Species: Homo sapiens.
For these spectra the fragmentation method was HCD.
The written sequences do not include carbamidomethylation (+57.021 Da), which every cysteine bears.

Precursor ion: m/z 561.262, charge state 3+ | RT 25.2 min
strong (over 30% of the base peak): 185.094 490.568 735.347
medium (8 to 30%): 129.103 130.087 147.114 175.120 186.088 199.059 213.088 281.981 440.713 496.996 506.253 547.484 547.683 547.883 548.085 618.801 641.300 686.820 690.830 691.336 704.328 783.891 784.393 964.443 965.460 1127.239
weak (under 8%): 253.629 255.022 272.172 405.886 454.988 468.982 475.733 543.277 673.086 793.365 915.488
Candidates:
- PDPHRDPYGEEVDR 0.90
PTMs: none; Explained intensity: 48%; Bonds covered: 5 of 13; Protein's organism: Homo sapiens; Observed mass: 1680.764 Da
Annotated peaks: y(1) (175.120) | a(2) (185.094) | b(2) (213.088) | y(12)^3+ (490.568) | internal-DPHR (506.253) | y(11)^2+ (686.820) | y(6) (704.328) | y(12)^2+ (735.347) | y(8) (964.443)